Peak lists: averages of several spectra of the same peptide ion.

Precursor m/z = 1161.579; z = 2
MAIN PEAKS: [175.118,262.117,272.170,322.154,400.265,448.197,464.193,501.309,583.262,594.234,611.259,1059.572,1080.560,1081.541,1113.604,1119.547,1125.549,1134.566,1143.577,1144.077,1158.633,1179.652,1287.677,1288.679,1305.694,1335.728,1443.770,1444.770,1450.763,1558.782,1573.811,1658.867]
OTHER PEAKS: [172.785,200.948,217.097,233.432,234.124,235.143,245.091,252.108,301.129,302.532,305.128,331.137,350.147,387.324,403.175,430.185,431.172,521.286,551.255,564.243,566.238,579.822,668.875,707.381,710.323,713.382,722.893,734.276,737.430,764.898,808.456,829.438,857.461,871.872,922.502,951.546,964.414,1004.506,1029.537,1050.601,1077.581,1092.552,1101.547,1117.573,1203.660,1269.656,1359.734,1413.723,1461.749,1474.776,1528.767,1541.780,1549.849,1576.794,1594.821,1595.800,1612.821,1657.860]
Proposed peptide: FNWYVDGVEVHNAK[+162.0528]TKPR
Match probability: 98%
Formula: C105H156N28O32; Calculated mass: 2321.1440 Da; Cleavages seen: 9 of 17; Order not fixed by the main ion series: F1-N2, D6-V10, H11-K14
Interpreted peaks:
  448.20 b3
  262.12 b2
  272.17 y2
  501.31 y4
  400.27 y3
  611.26 b4
  594.23 b4-17
  583.26 a4
  464.19 int NWY
  175.12 y1
  1113.60 y8
  431.17 b3-17
  1594.82 y13-18
  564.24 int WYVD
  245.09 b2-17
  1595.80 y13-17
  1612.82 y13
  964.41 b8-17
  710.32 b5
  430.19 b3-18
  234.12 a2

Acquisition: Which fragmentation method? HCD.